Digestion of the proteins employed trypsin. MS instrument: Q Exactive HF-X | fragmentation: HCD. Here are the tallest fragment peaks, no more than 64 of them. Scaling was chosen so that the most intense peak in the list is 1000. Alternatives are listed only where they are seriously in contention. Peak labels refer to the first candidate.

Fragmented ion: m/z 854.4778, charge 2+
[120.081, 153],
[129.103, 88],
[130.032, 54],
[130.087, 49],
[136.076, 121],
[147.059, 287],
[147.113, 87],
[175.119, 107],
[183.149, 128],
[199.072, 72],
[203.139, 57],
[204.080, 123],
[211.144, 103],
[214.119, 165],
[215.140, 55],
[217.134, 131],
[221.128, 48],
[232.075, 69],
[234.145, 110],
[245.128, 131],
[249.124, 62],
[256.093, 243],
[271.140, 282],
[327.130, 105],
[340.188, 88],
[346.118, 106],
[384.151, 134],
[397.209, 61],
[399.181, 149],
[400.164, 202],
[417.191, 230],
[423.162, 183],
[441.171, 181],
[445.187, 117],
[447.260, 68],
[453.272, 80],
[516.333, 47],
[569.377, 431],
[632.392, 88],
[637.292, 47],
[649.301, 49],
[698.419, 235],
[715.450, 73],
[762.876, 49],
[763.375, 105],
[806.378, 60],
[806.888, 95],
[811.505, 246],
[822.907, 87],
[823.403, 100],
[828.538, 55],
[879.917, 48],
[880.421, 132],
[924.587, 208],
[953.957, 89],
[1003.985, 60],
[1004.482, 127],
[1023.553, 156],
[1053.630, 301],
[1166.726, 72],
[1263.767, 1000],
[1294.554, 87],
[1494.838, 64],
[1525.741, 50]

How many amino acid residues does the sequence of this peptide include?
Number of residues: 15.

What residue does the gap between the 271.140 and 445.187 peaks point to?
The step is 174.047; cysteine (C) with propionamide has residue mass 174.046 and matches it.

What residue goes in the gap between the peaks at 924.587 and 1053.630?
Taking the difference yields 129.043, in agreement with glutamate (E), residue mass 129.043.

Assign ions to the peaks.
175.12 y1 +R, 569.38 y5, 698.42 y6 +E, 811.51 y7 +L, 924.59 y8 +L, 1053.63 y9 +E, 1166.73 y10 +I, 1263.77 y11 +P, 632.39 y11^2, 1494.84 y13 +GC[+71.0371], 214.12 b2 +VN, 271.14 b3 +G, 445.19 b4 +C[+71.0371], 880.42 b8-17, 417.19 a4, 183.15 internal-PI-28, 204.08 internal-GC[+71.0371]-28, 211.14 internal-PI, 232.08 internal-GC[+71.0371], 340.19 internal-PIE, 346.12 internal-NGC[+71.0371], 453.27 internal-PIEL

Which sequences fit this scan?
VNGC[+71.0371]PIELLEPAILR
Confidence: 90%
Could also be: none close

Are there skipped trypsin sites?
No site was missed.

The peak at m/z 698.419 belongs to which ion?
m/z 698.419 is due to y6, that is, the last 6 residues (EPAILR), charge 1+.

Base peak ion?
Ion: y11. m/z: 1263.767. Corresponds to the last 11 residues (PIELLEPAILR), charge 1+.

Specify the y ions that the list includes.
y1, y5, y6, y7, y8, y9, y10, y11 and y13.